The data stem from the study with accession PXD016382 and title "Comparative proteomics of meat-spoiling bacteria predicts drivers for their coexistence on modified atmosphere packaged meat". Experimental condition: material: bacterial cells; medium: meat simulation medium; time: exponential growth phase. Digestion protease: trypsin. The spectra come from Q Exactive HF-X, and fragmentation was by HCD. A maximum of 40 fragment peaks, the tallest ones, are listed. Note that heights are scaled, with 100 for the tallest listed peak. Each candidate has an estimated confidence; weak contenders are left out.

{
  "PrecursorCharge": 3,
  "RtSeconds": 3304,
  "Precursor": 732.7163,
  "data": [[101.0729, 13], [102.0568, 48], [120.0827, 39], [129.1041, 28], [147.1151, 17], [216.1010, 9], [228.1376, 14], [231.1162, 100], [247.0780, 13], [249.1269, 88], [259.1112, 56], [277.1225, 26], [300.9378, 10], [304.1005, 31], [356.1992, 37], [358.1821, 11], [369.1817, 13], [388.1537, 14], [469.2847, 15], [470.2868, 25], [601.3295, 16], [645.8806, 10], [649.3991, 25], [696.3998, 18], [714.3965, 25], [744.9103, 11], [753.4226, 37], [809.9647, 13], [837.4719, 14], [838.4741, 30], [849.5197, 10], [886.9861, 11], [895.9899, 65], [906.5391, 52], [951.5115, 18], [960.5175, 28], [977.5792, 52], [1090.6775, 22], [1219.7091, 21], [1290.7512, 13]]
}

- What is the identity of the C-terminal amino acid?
  The residue is lysine (K).

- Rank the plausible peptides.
  EFEN[+0.9840]GLNTAEIAGSISSSLKK
Match probability: 99%
Other candidates: none found

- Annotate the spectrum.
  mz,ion
147.1151,y1
649.3991,y6
849.5197,y8
906.5391,y9
977.5792,y10
1090.6775,y11
1219.7091,y12
1290.7512,y13
645.8806,y13++
696.3998,y14++
753.4226,y15++
809.9647,y16++
838.4741,y17++
895.9899,y18++
960.5175,y19++
277.1225,b2
129.1041,y1-H2O
744.9103,y15-NH3++
886.9861,y18-H2O++
951.5115,y19-H2O++
259.1112,b2-H2O
388.1537,b3-H2O
102.0568,a1
249.1269,a2
216.1010,int. NT
228.1376,int. LN
120.0827,imm. F

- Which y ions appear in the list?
  y1, y6, y8, y9, y10, y11, y12, y13, y14, y15, y16, y17, y18 and y19.

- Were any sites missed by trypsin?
  1: after K20.

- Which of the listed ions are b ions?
  b2.

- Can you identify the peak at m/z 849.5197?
  That peak, m/z 849.5197, is y8: the last 8 residues (SISSSLKK), charge 1+.